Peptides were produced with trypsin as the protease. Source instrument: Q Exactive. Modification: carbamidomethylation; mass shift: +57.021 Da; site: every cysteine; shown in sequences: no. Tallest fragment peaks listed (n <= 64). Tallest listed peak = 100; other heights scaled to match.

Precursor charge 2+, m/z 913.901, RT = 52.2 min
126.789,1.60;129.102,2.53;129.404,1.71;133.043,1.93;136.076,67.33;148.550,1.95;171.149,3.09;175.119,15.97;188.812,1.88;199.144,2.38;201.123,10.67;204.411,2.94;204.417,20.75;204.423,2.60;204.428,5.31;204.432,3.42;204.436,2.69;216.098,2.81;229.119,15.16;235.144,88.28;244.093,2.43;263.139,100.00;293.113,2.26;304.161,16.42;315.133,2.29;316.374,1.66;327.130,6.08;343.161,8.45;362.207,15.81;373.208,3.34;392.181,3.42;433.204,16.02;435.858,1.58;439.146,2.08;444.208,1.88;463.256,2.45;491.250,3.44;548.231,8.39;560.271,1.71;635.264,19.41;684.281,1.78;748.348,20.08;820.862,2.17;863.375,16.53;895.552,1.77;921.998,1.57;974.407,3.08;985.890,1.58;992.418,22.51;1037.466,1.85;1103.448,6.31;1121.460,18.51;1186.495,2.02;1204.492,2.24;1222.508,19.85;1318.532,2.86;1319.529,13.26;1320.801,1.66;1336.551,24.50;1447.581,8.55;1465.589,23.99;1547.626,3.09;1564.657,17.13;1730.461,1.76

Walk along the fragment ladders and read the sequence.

Neutral mass 1825.787 Da (precursor m/z 913.901, 2+).

y series, read from the C-terminus, starting from water plus a proton (19.018):
y1 175.119: +156.101 = R
y2 304.161: +129.042 = E
y3 433.204: +129.043 = E
y4 548.231: +115.027 = D
y5 635.264: +87.033 = S
y6 748.348: +113.084 = L/I
y7 863.375: +115.027 = D
y8 992.418: +129.043 = E
y9 1121.460: +129.042 = E
y10 1222.508: +101.048 = T
y11 1336.551: +114.043 = N
y12 1465.589: +129.038 = E
y13 1564.657: +99.068 = V
From the final y ion to the full peptide (MH+): 262.14 = possibly V + Y

Take a proton (1.007) as the start and read the b series from the N-terminus:
b2 263.139: +262.132 = possibly V + Y
b3 362.207: +99.068 = V
b4 491.250: +129.043 = E

Sequence with mass gaps: <gap 262.132>VENTEEDLSDEER. Leu and Ile weigh the same, so both are written L.

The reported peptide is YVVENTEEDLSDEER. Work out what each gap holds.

YV weighs 262.132, for the gap of 262.132.
Total: 1825.785 Da calculated, 1825.787 Da from the precursor.

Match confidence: confident
Ion assignments: b2 263.139, a2 235.144, imm Y 136.076, y11 1336.551, y12 1465.589, y8 992.418, y6 748.348, y10 1222.508, y5 635.264, y9 1121.460, y13 1564.657, y7 863.375, y2 304.161, y3 433.204, y1 175.119, b3 362.207, internal VE 229.119, y11-NH3 1319.529, internal LS 201.123, y12-H2O 1447.581, internal VEN 343.161, y4 548.231, y9-H2O 1103.448, b4 491.250, y13-NH3 1547.626, internal VV-CO 171.149, y8-H2O 974.407, y11-H2O 1318.532, internal NT 216.098, a4 463.256, internal EN 244.093, internal VV 199.144, y10-H2O 1204.492, internal VENT 444.208